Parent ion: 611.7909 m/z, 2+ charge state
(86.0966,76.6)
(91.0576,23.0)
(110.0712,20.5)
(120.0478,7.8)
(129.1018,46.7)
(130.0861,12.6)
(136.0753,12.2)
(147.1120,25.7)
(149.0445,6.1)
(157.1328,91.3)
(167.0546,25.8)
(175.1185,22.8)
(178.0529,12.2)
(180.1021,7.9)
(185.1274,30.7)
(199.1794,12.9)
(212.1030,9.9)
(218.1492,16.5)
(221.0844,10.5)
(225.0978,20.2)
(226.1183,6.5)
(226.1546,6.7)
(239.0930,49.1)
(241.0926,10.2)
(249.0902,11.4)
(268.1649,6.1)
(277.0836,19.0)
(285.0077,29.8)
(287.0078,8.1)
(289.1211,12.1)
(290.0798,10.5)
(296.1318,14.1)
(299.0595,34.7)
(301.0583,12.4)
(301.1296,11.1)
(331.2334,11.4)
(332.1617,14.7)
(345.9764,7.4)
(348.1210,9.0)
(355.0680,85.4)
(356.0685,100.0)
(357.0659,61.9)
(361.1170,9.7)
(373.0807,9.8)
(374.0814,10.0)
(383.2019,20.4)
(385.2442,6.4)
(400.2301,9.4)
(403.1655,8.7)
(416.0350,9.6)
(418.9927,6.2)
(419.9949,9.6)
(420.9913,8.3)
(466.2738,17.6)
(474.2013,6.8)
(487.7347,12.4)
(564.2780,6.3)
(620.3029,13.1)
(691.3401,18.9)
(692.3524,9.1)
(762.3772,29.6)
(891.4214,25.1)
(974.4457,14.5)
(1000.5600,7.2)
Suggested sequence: AIM[+15.9949]EAAC[+57.0215]ELAK
Confidence: 0.99
Mass error: -5.0 ppm
Intensity explained: 35%
Cleavages seen: 8 of 10
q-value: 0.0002
Protein's organism: Nitrospira moscoviensis
Precursor neutral mass: 1221.567 Da
Residues the ladder does not order: A1-I2, C7-E8
Assignments: imm L/I (86.0966) | y1-H2O+ (129.1018) | y1-NH3+ (130.0861) | y1+ (147.1120) | a2+ (157.1328) | b2+ (185.1274) | y2+ (218.1492) | b3-CH4SO+ (268.1649) | y3+ (331.2334) | b3+ (332.1617) | M[+15.9949]EA internal (348.1210) | AC[+57.0215]E internal (361.1170) | C[+57.0215]EL internal (403.1655) | AC[+57.0215]EL internal (474.2013) | y5+ (620.3029) | y6+ (691.3401) | y7+ (762.3772) | y8+ (891.4214)

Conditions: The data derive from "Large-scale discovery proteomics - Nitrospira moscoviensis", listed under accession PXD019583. The sample was prepared from Nitrospira moscoviensis. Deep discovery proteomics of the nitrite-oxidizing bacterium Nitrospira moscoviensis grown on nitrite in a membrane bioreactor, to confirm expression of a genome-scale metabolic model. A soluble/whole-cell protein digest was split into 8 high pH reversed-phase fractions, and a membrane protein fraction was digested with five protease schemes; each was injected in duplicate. The sample: run type: fraction series; strain: M-1; genome: NZ_CP011801.1; material: cells; medium: NOB mineral salts medium with nitrite; setting: membrane bioreactor, steady state; extract: soluble protein fraction, high pH reversed-phase fractionated; fraction: high pH fraction 3. Digestion: trypsin. Note that the instrument was Q Exactive.